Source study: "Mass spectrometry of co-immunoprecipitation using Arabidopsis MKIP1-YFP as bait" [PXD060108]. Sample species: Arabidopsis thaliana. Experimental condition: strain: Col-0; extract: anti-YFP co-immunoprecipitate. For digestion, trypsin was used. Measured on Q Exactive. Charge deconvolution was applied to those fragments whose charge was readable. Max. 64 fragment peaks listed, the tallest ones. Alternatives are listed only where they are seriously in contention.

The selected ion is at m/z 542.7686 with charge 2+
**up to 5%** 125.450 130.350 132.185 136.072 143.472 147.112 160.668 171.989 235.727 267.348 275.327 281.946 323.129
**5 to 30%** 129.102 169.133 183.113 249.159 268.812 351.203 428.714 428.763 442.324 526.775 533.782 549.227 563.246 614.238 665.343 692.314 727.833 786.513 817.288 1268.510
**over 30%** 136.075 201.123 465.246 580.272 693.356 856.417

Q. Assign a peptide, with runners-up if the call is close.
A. EVYLDNGFK
Assignment confidence: confident, 99%

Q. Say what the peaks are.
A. y7 (856.417) | y6 (693.356) | y5 (580.272) | Imm-Y (136.075) | a2 (201.123) | y4 (465.246) | y1-H2O (129.102) | y3 (351.203) | y5-NH3 (563.246) | y7++ (428.714) | y1 (147.112)